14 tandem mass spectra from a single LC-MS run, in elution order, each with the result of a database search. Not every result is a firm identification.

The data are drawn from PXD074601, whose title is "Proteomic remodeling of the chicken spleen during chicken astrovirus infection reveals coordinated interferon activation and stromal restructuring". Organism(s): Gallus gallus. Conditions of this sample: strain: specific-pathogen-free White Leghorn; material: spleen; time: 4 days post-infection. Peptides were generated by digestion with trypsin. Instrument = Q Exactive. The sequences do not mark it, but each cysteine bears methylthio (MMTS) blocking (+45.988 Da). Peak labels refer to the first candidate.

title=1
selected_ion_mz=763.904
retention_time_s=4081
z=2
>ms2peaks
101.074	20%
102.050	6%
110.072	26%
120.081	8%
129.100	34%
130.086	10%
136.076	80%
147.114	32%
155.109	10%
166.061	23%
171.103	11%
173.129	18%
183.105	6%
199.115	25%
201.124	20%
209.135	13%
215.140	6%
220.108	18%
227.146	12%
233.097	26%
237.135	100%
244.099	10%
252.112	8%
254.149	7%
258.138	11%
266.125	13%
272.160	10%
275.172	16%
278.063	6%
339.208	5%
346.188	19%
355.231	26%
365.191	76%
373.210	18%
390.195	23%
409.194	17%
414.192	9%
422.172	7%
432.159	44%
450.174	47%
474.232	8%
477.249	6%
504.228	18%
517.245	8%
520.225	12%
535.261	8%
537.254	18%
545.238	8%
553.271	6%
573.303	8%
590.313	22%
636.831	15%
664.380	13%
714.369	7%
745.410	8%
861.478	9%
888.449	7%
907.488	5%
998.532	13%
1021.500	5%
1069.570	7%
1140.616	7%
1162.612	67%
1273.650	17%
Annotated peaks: Imm-H = 110.072, Imm-F = 120.081, y1-NH3 = 130.086, y1 = 147.114, y2-NH3 = 201.124, b2 = 237.135, y3 = 275.172, b3 = 365.191, y4 = 390.195, internal PASFA = 474.232, y12-NH3^2 = 573.303, y6 = 590.313, y13-H2O^2 = 636.831, y14^2 = 714.369, y9 = 907.488, y12 = 1162.612, y13-NH3 = 1273.650
Proposed peptides:
- VHQPASFAVSLN[+0.9840]GAK (prob. 0.99)
Share of listed intensity explained: 39% | Bonds covered: 8 of 14 | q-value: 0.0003 | Protein match: Filamin (Q90WF1) | Taxon: Gallus gallus | Precursor neutral mass: 1525.793 Da | Order not fixed by the main ion series: P4-S6, F7-V9, S10-L11, G13-A14

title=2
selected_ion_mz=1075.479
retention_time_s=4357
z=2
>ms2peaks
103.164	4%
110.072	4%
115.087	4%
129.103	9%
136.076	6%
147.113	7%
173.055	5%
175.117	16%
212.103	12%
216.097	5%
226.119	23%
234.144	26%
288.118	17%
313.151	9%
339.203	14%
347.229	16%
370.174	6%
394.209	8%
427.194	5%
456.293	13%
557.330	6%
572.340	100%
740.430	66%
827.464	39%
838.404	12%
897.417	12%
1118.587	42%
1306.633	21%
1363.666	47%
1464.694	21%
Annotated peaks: y1-H2O = 129.103, Imm-Y = 136.076, y1 = 147.113, b2 = 173.055, internal PN = 212.103, internal NT = 216.097, internal PQ = 226.119, y2 = 234.144, internal PNT = 313.151, internal PQI = 339.203, y3 = 347.229, internal GPNT = 370.174, internal PAPQ = 394.209, internal PNTGG = 427.194, y5 = 572.340, y7 = 740.430, y8 = 827.464, y17^2 = 838.404, y11 = 1118.587, y13 = 1306.633, y14 = 1363.666
Proposed peptides:
- DGDEGPNTGGMGAYSPAPQISK isolated at M+1 (prob. 0.99)
Share of listed intensity explained: 83% | Bonds covered: 11 of 21 | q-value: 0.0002 | Precursor neutral mass: 2148.943 Da (M+1 peak) | Order not fixed by the main ion series: D1-G2, D3-G5, P6-T8, G10-M11, G12-Y14, P16-A17, P18-Q19

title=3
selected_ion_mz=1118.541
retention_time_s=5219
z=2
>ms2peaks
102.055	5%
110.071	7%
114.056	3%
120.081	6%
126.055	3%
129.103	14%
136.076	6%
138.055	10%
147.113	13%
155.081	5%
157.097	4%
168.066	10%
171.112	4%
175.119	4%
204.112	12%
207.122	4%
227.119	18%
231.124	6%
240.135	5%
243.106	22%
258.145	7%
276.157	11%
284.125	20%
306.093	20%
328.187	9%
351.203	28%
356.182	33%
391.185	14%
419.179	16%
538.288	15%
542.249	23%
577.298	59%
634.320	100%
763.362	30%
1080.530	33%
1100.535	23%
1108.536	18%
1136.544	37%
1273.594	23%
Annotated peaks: Imm-E = 102.055, Imm-H = 110.071, a2 = 129.103, Imm-Y = 136.076, y1 = 147.113, b2 = 157.097, y2-H2O = 258.145, y2 = 276.157, internal PDA = 284.125, b3 = 306.093, a4 = 391.185, b4 = 419.179, y4 = 538.288, b10-H2O = 1080.530, parent-H2O^2 = 1108.536, y10 = 1136.544, y11 = 1273.594
Proposed peptides:
- VGCIITAEKHPDADSLYVEK isolated at M+2 (prob. 0.90)
Share of listed intensity explained: 39% | Bonds covered: 8 of 19 | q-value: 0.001 | Protein match: Aminoacyl tRNA synthetase complex interacting multifunctional protein 1 (AIMP1, A0A8V0XU23) | Taxon: Gallus gallus | Precursor neutral mass: 2235.067 Da (M+2 peak) | Order not fixed by the main ion series: V1-G2, I5-K9, P11-L16, Y17-V18

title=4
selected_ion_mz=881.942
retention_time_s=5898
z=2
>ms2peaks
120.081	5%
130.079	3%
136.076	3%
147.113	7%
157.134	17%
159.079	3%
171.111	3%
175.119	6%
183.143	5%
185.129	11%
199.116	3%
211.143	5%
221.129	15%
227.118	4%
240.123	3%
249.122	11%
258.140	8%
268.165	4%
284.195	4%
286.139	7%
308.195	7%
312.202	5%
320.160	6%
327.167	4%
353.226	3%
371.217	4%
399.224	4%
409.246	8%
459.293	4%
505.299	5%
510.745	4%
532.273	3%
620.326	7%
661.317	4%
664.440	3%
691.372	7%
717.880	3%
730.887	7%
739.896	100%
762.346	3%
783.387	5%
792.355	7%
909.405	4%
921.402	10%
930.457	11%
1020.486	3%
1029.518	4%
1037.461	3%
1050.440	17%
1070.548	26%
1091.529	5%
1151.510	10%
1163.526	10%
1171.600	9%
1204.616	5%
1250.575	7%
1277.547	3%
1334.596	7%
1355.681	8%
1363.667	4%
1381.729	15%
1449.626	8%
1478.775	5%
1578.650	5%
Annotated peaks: Imm-F = 120.081, b2 = 171.111, y1 = 175.119, a3 = 258.140, b3 = 286.139, b4 = 399.224, y7 = 762.346, y8 = 909.405, y9 = 1037.461, b10-NH3 = 1070.548, y10 = 1151.510, y11 = 1250.575, y12 = 1363.667
Proposed peptides:
- IGDILVNQFSGENAER isolated at M+1 (prob. 0.99)
Share of listed intensity explained: 18% | Bonds covered: 9 of 15 | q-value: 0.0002 | Protein match: A-kinase anchoring protein 13 (AKAP13, A0A8V0ZBV8) | Taxon: Gallus gallus | Precursor neutral mass: 1761.869 Da (M+1 peak) | Order not fixed by the main ion series: I1-G2, S10-E15

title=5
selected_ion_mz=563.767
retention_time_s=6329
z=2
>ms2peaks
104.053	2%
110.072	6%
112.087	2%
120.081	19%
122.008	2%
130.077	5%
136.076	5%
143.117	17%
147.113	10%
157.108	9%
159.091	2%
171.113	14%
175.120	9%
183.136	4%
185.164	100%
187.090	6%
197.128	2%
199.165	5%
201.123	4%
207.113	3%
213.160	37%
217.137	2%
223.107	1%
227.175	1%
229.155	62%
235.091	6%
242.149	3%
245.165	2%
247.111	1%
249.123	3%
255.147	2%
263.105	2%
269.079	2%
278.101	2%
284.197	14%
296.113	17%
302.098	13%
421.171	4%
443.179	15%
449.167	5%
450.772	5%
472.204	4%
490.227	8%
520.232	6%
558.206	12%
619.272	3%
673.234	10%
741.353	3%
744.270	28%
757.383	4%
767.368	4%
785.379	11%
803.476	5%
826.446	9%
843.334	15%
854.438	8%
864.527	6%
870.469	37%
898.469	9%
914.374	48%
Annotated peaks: Imm-F = 120.081, internal VA-CO = 143.117, y1 = 147.113, internal VA = 171.113, a2 = 185.164, b2 = 213.160, internal AVA = 242.149, internal DF = 263.105, y2-H2O = 278.101, b3 = 284.197, y2 = 296.113, internal ADD = 302.098, y3 = 443.179, internal ADDF = 449.167, y4 = 558.206, y5 = 673.234, y6 = 744.270, y7 = 843.334, y8 = 914.374
Proposed peptides:
- LVAVADDFCK (prob. 0.65)
- VIAVADDFCK (prob. 0.25)
The fragments do not clearly separate these candidates.
Precursor neutral mass: 1125.519 Da

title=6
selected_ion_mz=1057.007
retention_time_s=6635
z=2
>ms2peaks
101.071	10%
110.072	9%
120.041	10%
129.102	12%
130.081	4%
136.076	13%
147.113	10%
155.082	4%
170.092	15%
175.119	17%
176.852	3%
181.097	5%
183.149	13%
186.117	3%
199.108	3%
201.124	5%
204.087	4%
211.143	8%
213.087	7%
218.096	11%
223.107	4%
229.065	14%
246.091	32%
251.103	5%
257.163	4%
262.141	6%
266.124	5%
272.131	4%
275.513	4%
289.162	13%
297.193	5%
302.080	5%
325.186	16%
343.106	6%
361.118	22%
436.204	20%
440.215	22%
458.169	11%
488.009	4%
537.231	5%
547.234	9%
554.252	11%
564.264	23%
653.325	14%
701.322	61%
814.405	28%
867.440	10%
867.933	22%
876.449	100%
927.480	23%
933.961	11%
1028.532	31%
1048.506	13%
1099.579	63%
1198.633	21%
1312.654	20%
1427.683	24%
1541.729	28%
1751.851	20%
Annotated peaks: Imm-Q = 101.071, Imm-H = 110.072, y1-H2O = 129.102, y1 = 147.113, internal PL-CO = 183.149, internal PL = 211.143, internal DP = 213.087, a2 = 218.096, b2-NH3 = 229.065, b2 = 246.091, y2 = 262.141, internal HQ = 266.124, internal PLN = 325.186, b3-H2O = 343.106, b3 = 361.118, y4 = 436.204, internal DPLN = 440.215, b4 = 458.169, y5-NH3 = 547.234, y5 = 564.264, internal PLNDNV = 653.325, y6 = 701.322, y7 = 814.405, y16-H2O^2 = 867.440, y16-NH3^2 = 867.933, y16^2 = 876.449, y8 = 927.480, y17^2 = 933.961, y9 = 1028.532, y10 = 1099.579, y11 = 1198.633
Proposed peptides:
- NMDPLNDNVATLLHQSSDK isolated at M+1 (prob. 0.99)
Share of listed intensity explained: 72% | Bonds covered: 13 of 18 | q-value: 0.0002 | Precursor neutral mass: 2111.999 Da (M+1 peak) | Order not fixed by the main ion series: N1-M2, L5-N8

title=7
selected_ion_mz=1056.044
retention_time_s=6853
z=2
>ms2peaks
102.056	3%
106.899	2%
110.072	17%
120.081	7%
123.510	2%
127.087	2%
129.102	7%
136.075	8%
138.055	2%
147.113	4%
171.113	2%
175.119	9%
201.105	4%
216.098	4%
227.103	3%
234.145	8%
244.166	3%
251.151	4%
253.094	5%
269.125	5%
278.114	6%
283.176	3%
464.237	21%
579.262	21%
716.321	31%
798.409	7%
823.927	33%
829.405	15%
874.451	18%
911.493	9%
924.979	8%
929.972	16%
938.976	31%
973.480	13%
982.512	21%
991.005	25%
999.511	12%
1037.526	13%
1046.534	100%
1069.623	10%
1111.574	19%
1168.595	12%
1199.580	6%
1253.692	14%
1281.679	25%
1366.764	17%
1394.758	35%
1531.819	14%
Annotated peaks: a1 = 102.056, Imm-H = 110.072, y1-H2O = 129.102, y1 = 147.113, internal AV = 171.113, y2 = 234.145, internal IH = 251.151, internal HD = 253.094, b2-NH3 = 269.125, y4 = 464.237, y5 = 579.262, y6 = 716.321, b7 = 798.409, b15^2 = 823.927, y7 = 829.405, b16^2 = 874.451, b8 = 911.493, b17-H2O^2 = 929.972, b17^2 = 938.976, b18-H2O^2 = 973.480, y9 = 999.511, parent-H2O^2 = 1046.534, b10 = 1111.574, b11 = 1168.595, y11 = 1199.580, a12 = 1253.692, b12 = 1281.679, a13 = 1366.764, b13 = 1394.758, b14 = 1531.819
Proposed peptides:
- ERVEAVNLAEGIIHDTESK isolated at M+1 (prob. 0.98)
Share of listed intensity explained: 80% | Bonds covered: 11 of 18 | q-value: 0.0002 | Protein match: Stress-70 protein, mitochondrial (HSPA9, Q5ZM98) | Taxon: Gallus gallus | Precursor neutral mass: 2110.073 Da (M+1 peak) | Order not fixed by the main ion series: E1-N7, A9-E10

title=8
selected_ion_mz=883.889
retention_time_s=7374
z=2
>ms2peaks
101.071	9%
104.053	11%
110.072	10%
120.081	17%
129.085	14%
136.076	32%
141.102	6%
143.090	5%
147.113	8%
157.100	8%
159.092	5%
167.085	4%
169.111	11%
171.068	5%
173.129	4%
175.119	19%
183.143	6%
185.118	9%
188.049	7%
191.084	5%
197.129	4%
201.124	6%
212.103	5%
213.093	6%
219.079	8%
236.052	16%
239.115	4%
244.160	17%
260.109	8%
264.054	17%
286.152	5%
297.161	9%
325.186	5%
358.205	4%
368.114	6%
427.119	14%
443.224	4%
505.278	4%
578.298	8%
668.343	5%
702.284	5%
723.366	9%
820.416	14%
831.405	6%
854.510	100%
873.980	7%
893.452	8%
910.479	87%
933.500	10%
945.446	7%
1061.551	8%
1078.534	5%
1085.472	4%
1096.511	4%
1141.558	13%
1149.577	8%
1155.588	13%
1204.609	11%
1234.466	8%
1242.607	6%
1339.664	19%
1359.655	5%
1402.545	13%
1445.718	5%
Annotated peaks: Imm-F = 120.081, Imm-Y = 136.076, y1 = 147.113, a2 = 236.052, internal PLN = 325.186, y4 = 505.278, y9^2 = 578.298, y5 = 668.343, y6 = 831.405, y7 = 945.446, y9 = 1155.588, y10 = 1242.607, y11 = 1339.664
Proposed peptides:
- NCYPSPLNYYNFPK isolated at M+1 (prob. 0.95)
Share of listed intensity explained: 20% | Bonds covered: 8 of 13 | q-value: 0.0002 | Protein match: Methionine aminopeptidase 1 (METAP1, Q5ZIM5) | Taxon: Gallus gallus | Precursor neutral mass: 1765.763 Da (M+1 peak) | Order not fixed by the main ion series: N1-Y3, P6-L7, N11-P13

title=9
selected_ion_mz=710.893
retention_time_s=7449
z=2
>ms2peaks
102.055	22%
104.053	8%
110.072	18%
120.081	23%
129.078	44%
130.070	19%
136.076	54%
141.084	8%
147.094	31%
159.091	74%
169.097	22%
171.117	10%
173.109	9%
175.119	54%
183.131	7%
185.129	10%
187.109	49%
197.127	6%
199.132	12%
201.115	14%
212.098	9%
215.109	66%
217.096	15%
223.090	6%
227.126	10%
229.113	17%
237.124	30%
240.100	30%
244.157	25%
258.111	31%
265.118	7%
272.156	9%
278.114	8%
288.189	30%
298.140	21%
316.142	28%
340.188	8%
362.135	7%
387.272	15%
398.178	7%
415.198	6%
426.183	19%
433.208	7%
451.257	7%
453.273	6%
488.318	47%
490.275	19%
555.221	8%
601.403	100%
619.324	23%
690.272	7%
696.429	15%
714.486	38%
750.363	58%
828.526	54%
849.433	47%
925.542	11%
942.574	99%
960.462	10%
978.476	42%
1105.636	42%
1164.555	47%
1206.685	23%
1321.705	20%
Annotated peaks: Imm-Y = 136.076, y1 = 175.119, a2 = 187.109, b3-H2O = 298.140, y3 = 387.272, y4 = 488.318, y5 = 601.403, b6-NH3 = 690.272, y6 = 714.486, y7 = 828.526, y8-NH3 = 925.542, y8 = 942.574, y9 = 1105.636, y10 = 1206.685, y11 = 1321.705
Proposed peptides:
- VDTYNNILTVLR (prob. 0.99)
Share of listed intensity explained: 39% | Bonds covered: 10 of 11 | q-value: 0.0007 | Precursor neutral mass: 1419.771 Da | Cleavage: one end was not made by the enzyme | Order not fixed by the main ion series: V10-L11

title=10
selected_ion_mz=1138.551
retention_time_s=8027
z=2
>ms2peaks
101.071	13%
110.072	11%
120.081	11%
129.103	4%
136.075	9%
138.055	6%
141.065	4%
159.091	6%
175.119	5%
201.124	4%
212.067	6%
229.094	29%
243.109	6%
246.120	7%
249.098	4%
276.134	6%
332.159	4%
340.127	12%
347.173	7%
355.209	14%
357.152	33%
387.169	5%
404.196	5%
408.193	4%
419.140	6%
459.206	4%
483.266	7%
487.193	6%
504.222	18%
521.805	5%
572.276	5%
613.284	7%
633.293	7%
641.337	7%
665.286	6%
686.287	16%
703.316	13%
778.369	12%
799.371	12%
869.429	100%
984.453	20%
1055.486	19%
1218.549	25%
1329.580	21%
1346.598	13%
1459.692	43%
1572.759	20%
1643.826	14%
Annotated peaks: Imm-Q = 101.071, Imm-H = 110.072, Imm-F = 120.081, y1-H2O = 129.103, Imm-Y = 136.075, y2-NH3 = 201.124, b2-NH3 = 212.067, b2 = 229.094, internal NQ = 243.109, internal QF = 276.134, b3-NH3 = 340.127, internal FQA = 347.173, y3 = 355.209, b3 = 357.152, internal PMSA = 387.169, y4 = 483.266, b4-NH3 = 487.193, b4 = 504.222, y6 = 641.337, y12-NH3^2 = 665.286, b6-NH3 = 686.287, b6 = 703.316, y14-NH3^2 = 778.369, b7-NH3 = 799.371, y8 = 869.429, y9 = 984.453, y10 = 1055.486, y11 = 1218.549, y12-NH3 = 1329.580, y12 = 1346.598, y13 = 1459.692, y14 = 1572.759, y15 = 1643.826
Proposed peptides:
- NNQFQALLQYADPMSAQHAK isolated at M+1 (prob. 0.99)
Share of listed intensity explained: 87% | Bonds covered: 14 of 19 | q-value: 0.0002 | Precursor neutral mass: 2275.087 Da (M+1 peak) | Order not fixed by the main ion series: P13-M14, S15-A16, H18-K20

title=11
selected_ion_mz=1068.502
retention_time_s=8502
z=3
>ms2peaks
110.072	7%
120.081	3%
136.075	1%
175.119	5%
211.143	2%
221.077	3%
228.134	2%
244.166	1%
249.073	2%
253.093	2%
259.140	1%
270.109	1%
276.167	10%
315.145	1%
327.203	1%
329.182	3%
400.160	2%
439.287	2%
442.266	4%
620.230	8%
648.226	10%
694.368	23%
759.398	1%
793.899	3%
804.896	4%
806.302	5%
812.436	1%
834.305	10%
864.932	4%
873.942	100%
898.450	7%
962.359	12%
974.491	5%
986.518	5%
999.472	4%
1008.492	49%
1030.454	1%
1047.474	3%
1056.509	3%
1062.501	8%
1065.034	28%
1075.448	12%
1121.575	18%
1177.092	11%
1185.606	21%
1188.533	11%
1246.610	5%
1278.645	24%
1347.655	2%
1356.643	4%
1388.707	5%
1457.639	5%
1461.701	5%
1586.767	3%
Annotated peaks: Imm-H = 110.072, Imm-F = 120.081, y1 = 175.119, internal LP = 211.143, a2 = 221.077, internal QV = 228.134, b2 = 249.073, internal DH = 253.093, y2-NH3 = 259.140, internal PGD = 270.109, y2 = 276.167, internal WQ = 315.145, internal QVV = 327.203, y6-NH3^2 = 329.182, internal FDH = 400.160, a5 = 620.230, b5 = 648.226, y13^2 = 694.368, b6 = 834.305, y16-H2O^2 = 864.932, y16^2 = 873.942, b7 = 962.359, y9 = 986.518, y19^2 = 1008.492, parent-H2O^3 = 1062.501, y20^2 = 1065.034, b8 = 1075.448, y21^2 = 1121.575, y22-NH3^2 = 1177.092, y22^2 = 1185.606, b9 = 1188.533, y23^2 = 1278.645, b12 = 1457.639
Proposed peptides:
- CVFDHWQILPGDPFDSASRPSQVVAETR (prob. 0.90)
Share of listed intensity explained: 85% | Bonds covered: 11 of 27 | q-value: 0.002 | Protein match: Elongation factor 2 (EEF2, Q90705) | Taxon: Gallus gallus | Precursor neutral mass: 3202.484 Da | Cleavage: one end was not made by the enzyme | Order not fixed by the main ion series: C1-V2, F3-H5, P10-D12, P13-D15, S16-R19, P20-E26

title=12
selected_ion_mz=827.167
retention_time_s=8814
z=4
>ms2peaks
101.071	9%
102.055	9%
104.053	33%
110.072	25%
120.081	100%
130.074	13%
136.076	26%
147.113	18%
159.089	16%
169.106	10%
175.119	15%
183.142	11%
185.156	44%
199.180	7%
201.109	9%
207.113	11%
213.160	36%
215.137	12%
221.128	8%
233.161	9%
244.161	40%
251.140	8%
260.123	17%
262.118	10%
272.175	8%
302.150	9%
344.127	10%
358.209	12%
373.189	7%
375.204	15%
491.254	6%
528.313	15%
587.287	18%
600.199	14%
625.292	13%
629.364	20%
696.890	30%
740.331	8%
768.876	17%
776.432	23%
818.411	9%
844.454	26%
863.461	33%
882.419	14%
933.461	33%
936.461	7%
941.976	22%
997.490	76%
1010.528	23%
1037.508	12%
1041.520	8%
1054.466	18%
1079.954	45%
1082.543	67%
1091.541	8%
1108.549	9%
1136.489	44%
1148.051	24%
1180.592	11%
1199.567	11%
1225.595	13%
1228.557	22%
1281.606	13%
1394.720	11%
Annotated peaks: Imm-Q = 101.071, Imm-E = 102.055, Imm-M = 104.053, Imm-H = 110.072, Imm-F = 120.081, y1 = 147.113, Imm-W = 159.089, internal IT = 215.137, internal IGM = 302.150, y3 = 358.209, b10-NH3^2 = 491.254, y5 = 528.313, y6 = 629.364, b14^2 = 768.876, y7 = 776.432, b8 = 844.454, y8 = 863.461, b17^2 = 933.461, b18^2 = 997.490, y9 = 1010.528, b20^2 = 1082.543, b21^2 = 1148.051, y11-H2O = 1180.592
Proposed peptides:
- SRLESLGTPGTWNHITDQIGMFSFTGLNPK isolated at M+1 (prob. 0.90)
Share of listed intensity explained: 48% | Bonds covered: 12 of 29 | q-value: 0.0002 | Protein match: Aspartate aminotransferase, cytoplasmic (GOT1, P00504) | Taxon: Gallus gallus | Precursor neutral mass: 3304.639 Da (M+1 peak) | Order not fixed by the main ion series: S1-T8, P9-H14, I15-D17, I19-G20, G26-L27, N28-P29

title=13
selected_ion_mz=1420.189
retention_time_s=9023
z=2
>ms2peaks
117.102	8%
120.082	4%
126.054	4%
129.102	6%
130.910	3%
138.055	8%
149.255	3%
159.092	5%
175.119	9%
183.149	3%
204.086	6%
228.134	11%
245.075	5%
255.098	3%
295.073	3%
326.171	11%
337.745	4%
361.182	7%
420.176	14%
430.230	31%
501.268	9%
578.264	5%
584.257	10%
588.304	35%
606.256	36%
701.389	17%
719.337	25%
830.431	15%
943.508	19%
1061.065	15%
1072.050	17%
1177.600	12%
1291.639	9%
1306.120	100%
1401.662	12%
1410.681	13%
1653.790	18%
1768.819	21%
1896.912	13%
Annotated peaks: Imm-F = 120.082, y1 = 175.119, b2 = 228.134, internal DE = 245.075, internal PLD = 326.171, y3 = 361.182, y6 = 588.304, y7 = 701.389, y8 = 830.431, y9 = 943.508, y11 = 1177.600, y12 = 1291.639, y23^2 = 1306.120, b12-H2O = 1401.662, parent-H2O^2 = 1410.681, y15 = 1653.790, y16 = 1768.819, y17 = 1896.912
Proposed peptides:
- VQPLDEEMKDSFQNAYLELGGLGER isolated at M+1 (prob. 0.90)
Share of listed intensity explained: 60% | Bonds covered: 12 of 24 | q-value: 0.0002 | Protein match: Sodium/potassium-transporting ATPase subunit alpha (ATP1A1, A0A8V1A740) | Taxon: Gallus gallus | Precursor neutral mass: 2838.363 Da (M+1 peak) | Order not fixed by the main ion series: V1-Q2, P3-M8, S11-Q13, A15-Y16, G20-L22, G23-E24

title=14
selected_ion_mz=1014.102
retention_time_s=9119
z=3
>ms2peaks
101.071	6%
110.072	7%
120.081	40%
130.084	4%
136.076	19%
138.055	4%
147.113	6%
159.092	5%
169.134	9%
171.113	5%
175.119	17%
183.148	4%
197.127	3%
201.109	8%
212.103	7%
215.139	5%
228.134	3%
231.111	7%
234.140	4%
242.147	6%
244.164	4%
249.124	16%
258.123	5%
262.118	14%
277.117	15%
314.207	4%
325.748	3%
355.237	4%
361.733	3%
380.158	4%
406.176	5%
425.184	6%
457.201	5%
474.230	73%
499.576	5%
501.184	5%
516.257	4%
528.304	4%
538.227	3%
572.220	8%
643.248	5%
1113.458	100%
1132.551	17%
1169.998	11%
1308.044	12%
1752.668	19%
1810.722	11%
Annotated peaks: Imm-F = 120.081, Imm-Y = 136.076, internal PV-CO = 169.134, y1 = 175.119, internal PV = 197.127, a2 = 249.124, internal FN = 262.118, b2 = 277.117, b3-H2O = 406.176, internal FNY = 425.184, y4-NH3 = 457.201, y4 = 474.230, b4 = 538.227, y19^2 = 1113.458, y20^2 = 1169.998
Proposed peptides:
- EFFNYLPLSNRDPAPVCECYDPSDR isolated at M+1 (prob. 0.90)
Share of listed intensity explained: 63% | Bonds covered: 6 of 24 | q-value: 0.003 | Protein match: Propionyl-CoA carboxylase beta chain, mitochondrial (PCCB, A0A8V0ZX51) | Taxon: Gallus gallus | Precursor neutral mass: 3039.284 Da (M+1 peak) | Order not fixed by the main ion series: E1-F2, F3-N4, P7-D21, P22-D24